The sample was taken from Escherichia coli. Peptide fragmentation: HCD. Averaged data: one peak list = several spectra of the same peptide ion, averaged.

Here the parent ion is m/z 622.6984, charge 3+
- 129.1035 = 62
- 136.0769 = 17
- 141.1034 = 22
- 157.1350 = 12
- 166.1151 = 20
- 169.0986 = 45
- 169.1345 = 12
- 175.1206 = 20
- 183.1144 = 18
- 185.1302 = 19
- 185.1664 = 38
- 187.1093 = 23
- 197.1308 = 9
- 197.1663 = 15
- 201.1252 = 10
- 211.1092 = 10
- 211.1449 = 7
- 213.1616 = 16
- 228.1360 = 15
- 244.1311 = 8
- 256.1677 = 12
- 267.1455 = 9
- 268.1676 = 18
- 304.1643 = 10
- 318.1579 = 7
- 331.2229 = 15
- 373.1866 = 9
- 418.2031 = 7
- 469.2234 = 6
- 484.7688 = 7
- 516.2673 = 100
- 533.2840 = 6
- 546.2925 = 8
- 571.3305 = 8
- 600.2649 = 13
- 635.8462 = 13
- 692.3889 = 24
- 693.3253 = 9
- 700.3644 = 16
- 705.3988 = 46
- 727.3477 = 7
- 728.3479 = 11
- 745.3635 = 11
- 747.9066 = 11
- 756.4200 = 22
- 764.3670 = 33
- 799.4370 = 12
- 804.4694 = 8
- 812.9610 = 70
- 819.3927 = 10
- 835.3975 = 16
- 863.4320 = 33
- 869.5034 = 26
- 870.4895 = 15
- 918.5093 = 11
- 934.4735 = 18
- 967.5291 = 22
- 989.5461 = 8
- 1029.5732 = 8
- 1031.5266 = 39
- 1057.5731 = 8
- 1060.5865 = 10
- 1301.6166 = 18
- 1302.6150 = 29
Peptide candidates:
1) KILQIELAVLPDSDRR (0.99)
Elemental formula: C82H144N24O25
Share of listed intensity explained: 24%
Cleavages seen: 10 of 15
From protein: Ribosomal RNA large subunit methyltransferase J (rlmJ, P37634)
Protein positions: 218-233
Stretches of unproven order: L7-L10, P11-D12, S13-D14
Peaks accounted for: 175.1206: y1, 331.2229: y2, 166.1151: y2(2+), 533.2840: y4, 267.1455: y4(2+), 745.3635: y6, 373.1866: y6(2+), 571.3305: y10(2+), 635.8462: y11(2+), 692.3889: y12(2+), 756.4200: y13(2+), 812.9610: y14(2+), 869.5034: y15(2+), 727.3477: y6-H2O, 747.9066: y13-NH3(2+), 169.1345: b3-H2O(2+)